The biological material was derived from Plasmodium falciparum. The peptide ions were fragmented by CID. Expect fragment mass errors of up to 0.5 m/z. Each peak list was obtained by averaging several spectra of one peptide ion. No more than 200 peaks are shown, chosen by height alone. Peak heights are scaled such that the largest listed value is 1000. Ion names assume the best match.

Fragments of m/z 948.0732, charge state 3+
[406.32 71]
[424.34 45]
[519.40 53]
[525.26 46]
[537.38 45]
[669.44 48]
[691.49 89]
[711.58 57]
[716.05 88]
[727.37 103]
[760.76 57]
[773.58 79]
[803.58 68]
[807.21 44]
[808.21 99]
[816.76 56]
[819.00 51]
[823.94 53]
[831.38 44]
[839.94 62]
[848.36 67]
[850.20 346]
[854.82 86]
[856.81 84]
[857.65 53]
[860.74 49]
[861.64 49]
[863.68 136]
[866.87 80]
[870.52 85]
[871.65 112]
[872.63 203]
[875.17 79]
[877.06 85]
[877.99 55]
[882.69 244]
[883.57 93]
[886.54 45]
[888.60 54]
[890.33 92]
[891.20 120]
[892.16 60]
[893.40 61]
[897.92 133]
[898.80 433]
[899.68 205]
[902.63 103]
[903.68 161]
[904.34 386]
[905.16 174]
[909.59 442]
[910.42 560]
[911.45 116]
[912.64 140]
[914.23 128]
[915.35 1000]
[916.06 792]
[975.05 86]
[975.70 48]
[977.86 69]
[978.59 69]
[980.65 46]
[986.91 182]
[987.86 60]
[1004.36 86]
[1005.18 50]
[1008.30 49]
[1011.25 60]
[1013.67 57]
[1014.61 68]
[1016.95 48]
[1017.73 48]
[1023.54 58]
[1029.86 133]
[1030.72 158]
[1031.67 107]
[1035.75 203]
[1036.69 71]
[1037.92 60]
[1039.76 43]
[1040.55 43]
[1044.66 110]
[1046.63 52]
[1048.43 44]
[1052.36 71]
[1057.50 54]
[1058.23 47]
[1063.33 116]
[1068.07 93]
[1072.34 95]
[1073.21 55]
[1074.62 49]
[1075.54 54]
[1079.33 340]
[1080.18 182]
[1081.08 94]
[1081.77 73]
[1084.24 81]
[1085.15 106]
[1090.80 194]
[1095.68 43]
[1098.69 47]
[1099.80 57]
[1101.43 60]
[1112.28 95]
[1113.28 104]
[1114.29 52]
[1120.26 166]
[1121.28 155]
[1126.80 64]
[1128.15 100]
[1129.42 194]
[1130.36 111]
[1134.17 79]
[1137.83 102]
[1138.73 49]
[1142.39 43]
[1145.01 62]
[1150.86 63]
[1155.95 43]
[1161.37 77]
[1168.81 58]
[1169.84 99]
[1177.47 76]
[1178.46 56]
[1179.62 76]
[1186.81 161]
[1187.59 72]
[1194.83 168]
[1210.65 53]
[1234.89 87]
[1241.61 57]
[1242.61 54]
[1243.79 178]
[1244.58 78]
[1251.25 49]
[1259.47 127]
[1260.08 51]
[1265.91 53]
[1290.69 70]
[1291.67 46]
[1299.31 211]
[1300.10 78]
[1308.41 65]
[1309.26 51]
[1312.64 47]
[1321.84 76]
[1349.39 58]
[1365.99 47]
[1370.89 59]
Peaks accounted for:
424.34,y3 +YNK
537.38,y4 +I
902.63,y7 +VHE
716.05,y12^2+
1035.75,y17^2+
1079.33,y18^2+ +S
1129.42,y19^2+ +T
1186.81,y20^2+ +N
1243.79,y21^2+ +N
910.42,y23^3+ +NE
808.21,b15-H3PO4^2+ or y14-H3PO4^2+
856.81,b15^2+ or y14^2+
872.63,y15-H3PO4^2+ or y22^3+
1259.47,y10 or y22-H3PO4^2+
915.35,p-H3PO4^3+
Assignment: INENNTSDIES(+79.97)DNGEVEVHEIYNK 0.90; or INENNTS(+79.97)DIESDNGEVEVHEIYNK 0.05
Formula: C114H177N32O51P
Monoisotopic mass: 2841.1978 Da
Cleavages seen: 10 of 23
Residues whose order the peaks leave open: N2-E3, D8-D12, N13-E17, V18-E20, Y22-K24